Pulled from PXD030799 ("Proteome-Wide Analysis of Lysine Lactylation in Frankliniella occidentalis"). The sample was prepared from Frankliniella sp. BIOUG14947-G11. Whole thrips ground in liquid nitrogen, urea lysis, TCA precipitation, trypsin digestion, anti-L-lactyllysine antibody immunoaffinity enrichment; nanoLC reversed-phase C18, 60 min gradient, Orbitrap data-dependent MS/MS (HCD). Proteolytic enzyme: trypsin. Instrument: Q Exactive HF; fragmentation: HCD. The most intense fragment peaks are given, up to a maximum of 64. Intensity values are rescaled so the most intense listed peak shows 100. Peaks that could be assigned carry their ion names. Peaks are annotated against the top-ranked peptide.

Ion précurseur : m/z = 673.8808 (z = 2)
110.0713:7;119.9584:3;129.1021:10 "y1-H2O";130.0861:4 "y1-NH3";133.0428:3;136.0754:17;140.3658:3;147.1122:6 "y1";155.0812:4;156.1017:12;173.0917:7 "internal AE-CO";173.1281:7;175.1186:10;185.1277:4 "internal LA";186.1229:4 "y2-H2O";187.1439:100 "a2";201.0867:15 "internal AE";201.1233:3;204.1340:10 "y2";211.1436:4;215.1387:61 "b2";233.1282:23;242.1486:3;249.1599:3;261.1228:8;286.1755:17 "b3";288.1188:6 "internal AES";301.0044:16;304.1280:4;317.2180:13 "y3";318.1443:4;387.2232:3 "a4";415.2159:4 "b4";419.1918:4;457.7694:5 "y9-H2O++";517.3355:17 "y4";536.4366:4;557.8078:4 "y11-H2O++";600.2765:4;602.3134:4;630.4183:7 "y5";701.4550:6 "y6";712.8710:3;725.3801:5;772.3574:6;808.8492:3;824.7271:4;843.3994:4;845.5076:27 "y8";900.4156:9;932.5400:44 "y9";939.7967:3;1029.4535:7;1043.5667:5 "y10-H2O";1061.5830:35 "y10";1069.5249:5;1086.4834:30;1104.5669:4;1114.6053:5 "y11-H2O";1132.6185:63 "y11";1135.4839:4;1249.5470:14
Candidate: TLAESGSAIK[+72.0211]LGK
Estimated probability: 0.90
Could also be: none close
Mods: lactylation on K10
Monoisotopic mass: 1345.7453 Da
Mass error: +1.3 ppm
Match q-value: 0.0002